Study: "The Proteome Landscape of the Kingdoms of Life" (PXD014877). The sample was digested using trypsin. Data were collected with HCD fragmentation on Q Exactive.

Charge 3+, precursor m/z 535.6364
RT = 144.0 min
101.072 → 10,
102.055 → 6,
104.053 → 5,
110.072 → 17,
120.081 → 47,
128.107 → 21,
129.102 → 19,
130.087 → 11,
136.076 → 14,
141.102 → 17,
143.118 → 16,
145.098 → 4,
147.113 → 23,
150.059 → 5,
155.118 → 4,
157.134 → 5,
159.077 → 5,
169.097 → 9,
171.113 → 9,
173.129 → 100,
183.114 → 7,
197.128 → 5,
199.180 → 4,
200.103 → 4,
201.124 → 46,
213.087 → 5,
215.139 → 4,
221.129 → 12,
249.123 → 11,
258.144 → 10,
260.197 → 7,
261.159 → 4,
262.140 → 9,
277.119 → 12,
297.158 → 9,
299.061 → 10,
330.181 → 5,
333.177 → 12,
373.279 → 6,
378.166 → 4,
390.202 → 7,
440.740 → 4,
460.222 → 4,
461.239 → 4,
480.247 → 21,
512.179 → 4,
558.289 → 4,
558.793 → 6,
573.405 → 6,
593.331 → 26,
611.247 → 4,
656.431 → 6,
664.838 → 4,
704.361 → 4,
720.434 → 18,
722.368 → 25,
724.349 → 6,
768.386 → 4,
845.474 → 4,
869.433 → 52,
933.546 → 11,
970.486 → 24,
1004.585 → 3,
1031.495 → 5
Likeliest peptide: SLGIETAGGVM(ox)TVLIK 50% or SLGLETAGGVM(ox)TVLIK 50%
Precursor neutral mass: 1603.887 Da
Annotated peaks (first sequence): 147.11 y_1, 260.20 y_2, 373.28 y_3, 720.43 y_6, 933.55 y_9, 1004.59 y_10, 201.12 b_2, 258.14 b_3, 129.10 y_1-H2O, 130.09 y_1-NH3, 656.43 y_6-CH4SO, 183.11 b_2-H2O, 768.39 b_9-H2O, 173.13 a_2, 102.06 immonium E, 104.05 immonium M